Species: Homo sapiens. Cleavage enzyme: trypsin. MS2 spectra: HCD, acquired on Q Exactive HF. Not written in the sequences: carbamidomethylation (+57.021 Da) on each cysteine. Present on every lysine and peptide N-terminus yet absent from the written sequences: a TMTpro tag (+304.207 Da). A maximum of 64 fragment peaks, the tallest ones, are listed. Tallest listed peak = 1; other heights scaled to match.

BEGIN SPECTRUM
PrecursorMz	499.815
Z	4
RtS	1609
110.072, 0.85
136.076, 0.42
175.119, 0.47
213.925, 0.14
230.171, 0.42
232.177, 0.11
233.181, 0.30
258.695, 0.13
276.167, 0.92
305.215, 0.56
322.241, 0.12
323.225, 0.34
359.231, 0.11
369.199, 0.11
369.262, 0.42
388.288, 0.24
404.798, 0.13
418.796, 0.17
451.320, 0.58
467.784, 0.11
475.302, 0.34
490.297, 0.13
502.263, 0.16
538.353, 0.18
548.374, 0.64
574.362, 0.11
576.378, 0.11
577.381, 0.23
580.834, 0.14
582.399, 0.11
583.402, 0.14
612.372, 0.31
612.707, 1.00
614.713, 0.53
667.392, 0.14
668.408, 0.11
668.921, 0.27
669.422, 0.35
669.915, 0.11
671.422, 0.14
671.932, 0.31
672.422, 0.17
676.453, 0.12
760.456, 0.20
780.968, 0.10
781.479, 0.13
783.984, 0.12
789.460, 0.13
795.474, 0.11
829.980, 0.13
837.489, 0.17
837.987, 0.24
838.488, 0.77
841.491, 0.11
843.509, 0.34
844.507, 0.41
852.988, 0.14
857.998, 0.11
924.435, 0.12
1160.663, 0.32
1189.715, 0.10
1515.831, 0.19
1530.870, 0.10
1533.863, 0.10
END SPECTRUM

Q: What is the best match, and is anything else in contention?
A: KVPEKPETR
Confidence: 99%

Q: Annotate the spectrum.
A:
- 175.12: y1
- 276.17: y2
- 305.22: tag ion
- 369.26: b1(2+)
- 418.80: b2(2+)
- 467.78: y5(2+)
- 502.26: y4
- 574.36: b7(3+)
- 580.83: y7(2+)
- 1160.66: y7